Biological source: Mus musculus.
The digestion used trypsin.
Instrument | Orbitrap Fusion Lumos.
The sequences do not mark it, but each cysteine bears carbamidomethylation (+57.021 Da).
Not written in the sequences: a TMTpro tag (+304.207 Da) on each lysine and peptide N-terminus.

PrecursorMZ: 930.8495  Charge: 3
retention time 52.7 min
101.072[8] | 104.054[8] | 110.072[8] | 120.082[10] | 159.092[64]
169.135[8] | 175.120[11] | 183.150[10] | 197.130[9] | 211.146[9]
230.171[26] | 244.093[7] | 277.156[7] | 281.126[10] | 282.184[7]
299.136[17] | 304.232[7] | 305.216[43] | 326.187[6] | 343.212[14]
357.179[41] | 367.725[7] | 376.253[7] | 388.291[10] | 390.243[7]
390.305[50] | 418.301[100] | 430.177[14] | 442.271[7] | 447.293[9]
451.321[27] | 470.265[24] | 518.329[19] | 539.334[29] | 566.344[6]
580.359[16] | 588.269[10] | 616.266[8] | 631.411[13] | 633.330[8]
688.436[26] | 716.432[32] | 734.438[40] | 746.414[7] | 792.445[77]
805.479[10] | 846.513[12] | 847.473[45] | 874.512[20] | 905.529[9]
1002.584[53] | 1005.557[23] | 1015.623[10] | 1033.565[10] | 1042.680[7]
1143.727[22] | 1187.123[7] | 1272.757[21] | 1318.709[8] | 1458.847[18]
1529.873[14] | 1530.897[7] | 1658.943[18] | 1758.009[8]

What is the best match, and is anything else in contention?
#1 IPSNMWVEAWETAKPVPAR, probability 0.99

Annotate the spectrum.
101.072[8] ? | 104.054[8] M immonium | 110.072[8] ? | 120.082[10] ? | 159.092[64] W immonium
169.135[8] internal PV-CO | 175.120[11] y1 | 183.150[10] ? | 197.130[9] internal PV | 211.146[9] ?
230.171[26] ? | 244.093[7] ? | 277.156[7] ? | 281.126[10] internal PSN-H2O | 282.184[7] ?
299.136[17] internal PSN | 304.232[7] ? | 305.216[43] cleaved tag | 326.187[6] y3-NH3 | 343.212[14] y3
357.179[41] ? | 367.725[7] ? | 376.253[7] ? | 388.291[10] ? | 390.243[7] ?
390.305[50] a1 | 418.301[100] b1 | 430.177[14] internal PSNM | 442.271[7] ? | 447.293[9] ?
451.321[27] ? | 470.265[24] ? | 518.329[19] ? | 539.334[29] y5 | 566.344[6] ?
580.359[16] ? | 588.269[10] ? | 616.266[8] ? | 631.411[13] ? | 633.330[8] ?
688.436[26] a4 | 716.432[32] b4 | 734.438[40] internal ETAK | 746.414[7] ? | 792.445[77] ?
805.479[10] ? | 846.513[12] ? | 847.473[45] b5 | 874.512[20] ? | 905.529[9] ?
1002.584[53] ? | 1005.557[23] a6 | 1015.623[10] ? | 1033.565[10] b6 | 1042.680[7] y7
1143.727[22] y8 | 1187.123[7] y18 2+ | 1272.757[21] y9 | 1318.709[8] ? | 1458.847[18] y10
1529.873[14] y11 | 1530.897[7] ? | 1658.943[18] y12 | 1758.009[8] y13

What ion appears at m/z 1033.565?
Identity of m/z 1033.565: b6 - the first 6 residues (IPSNMW), charge 1+.

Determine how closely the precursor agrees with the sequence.
The computed m/z is 930.8467; the error is therefore +3.0 ppm.

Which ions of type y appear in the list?
y1, y3, y5, y7, y8, y9, y10, y11, y12, y13 and y18.

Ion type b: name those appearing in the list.
b1, b4, b5 and b6.